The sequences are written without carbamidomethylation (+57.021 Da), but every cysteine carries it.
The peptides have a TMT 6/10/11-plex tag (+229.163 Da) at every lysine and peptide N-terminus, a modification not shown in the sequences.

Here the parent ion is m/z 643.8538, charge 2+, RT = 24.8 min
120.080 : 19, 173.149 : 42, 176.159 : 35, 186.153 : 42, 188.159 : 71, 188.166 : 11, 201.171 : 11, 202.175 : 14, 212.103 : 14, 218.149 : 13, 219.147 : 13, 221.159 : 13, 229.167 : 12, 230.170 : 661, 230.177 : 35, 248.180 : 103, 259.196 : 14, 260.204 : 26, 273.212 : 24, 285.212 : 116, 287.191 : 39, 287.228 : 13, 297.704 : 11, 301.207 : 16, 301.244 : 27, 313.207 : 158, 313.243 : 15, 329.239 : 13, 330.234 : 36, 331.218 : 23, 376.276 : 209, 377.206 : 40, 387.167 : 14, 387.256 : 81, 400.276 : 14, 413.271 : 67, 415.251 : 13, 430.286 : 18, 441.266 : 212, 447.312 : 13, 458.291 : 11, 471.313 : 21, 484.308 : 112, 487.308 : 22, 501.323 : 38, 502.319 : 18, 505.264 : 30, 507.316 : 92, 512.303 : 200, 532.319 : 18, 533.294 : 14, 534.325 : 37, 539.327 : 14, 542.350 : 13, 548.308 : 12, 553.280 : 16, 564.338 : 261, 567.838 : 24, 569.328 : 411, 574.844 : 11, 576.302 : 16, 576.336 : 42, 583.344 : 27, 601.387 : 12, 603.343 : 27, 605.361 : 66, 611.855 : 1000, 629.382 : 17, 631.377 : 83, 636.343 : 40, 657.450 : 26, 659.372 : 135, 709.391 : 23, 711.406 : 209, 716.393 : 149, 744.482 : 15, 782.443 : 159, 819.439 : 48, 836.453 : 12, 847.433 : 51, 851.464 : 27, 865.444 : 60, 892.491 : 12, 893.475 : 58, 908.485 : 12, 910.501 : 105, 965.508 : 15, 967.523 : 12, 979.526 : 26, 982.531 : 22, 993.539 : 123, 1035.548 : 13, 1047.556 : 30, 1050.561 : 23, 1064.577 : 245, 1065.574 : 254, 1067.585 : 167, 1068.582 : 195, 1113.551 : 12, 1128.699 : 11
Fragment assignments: 120.080 -> immonium F, 230.170 -> cleaved tag, 376.276 -> y1, 377.206 -> b1, 441.266 -> b2-CH4SO, 505.264 -> b2, 507.316 -> y2, 512.303 -> b3-CH4SO, 548.308 -> a3, 564.338 -> y3, 576.302 -> b3, 611.855 -> prec-CH4SO++, 659.372 -> b4-CH4SO, 711.406 -> y4, 716.393 -> b5-CH4SO, 782.443 -> y5, 847.433 -> b6-CH4SO, 893.475 -> y6-NH3, 910.501 -> y6
Candidate sequences:
* M(ox)QAFGMK 99%
Monoisotopic mass: 1285.6928 Da
Matched intensity: 50%
Backbone bonds with an ion: 6 of 6
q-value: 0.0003
Measured neutral mass: 1285.693 Da
Residues whose order the peaks leave open: none

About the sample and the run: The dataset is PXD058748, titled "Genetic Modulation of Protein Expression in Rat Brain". Biological source: Rattus norvegicus. Experimental condition: material: whole brain. Enzymatic digestion was performed using trypsin. Spectra were recorded on Orbitrap Fusion using HCD fragmentation.